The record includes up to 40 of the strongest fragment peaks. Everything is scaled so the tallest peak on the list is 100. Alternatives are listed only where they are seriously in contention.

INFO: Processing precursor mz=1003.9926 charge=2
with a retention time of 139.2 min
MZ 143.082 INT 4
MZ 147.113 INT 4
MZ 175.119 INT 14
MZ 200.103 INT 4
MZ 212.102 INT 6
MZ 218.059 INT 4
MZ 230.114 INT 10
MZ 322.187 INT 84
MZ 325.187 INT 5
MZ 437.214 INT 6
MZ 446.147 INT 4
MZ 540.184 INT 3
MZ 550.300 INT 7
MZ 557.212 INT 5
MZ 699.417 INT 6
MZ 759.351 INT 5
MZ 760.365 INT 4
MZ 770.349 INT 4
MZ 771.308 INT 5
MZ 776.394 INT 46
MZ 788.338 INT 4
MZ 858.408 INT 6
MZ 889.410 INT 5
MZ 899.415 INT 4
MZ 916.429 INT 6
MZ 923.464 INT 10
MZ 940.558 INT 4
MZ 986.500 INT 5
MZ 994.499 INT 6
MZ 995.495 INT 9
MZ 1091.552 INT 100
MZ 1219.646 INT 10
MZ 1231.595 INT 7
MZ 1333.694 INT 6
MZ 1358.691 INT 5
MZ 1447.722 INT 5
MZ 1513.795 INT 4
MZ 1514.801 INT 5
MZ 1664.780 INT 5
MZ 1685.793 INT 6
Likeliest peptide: AASLGC[Carbamidomethyl]NNKPAFPELDFR, probability 0.99
PTMs: carbamidomethylation on C6 | Calculated mass: 2005.9680 Da | Mass error: +1.3 ppm | Matched intensity: 82% | Cleavages seen: 14 of 17 | Protein: Nucleotidyltransferase MB21D2 (MB21D2, Q8IYB1) | Protein's organism: Homo sapiens | Measured neutral mass: 2005.971 Da
Labelled peaks:
143.082  b2
175.119  y1
212.102  b3-H2O
218.059  GC[Carbamidomethyl] internal
230.114  b3
322.187  y2
325.187  b4-H2O
437.214  y3
446.147  GC[Carbamidomethyl]NN internal
550.300  y4
771.308  b8-NH3
776.394  y6
788.338  b8
916.429  b9
923.464  y7
994.499  y8
1091.552  y9
1219.646  y10
1231.595  b12
1333.694  y11
1447.722  y12
1664.780  y14
1685.793  b16

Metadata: Biological source: Homo sapiens. Sample details: material: cell line; strain: OVCAR5. The proteins had been digested by trypsin. Fragmentation | HCD.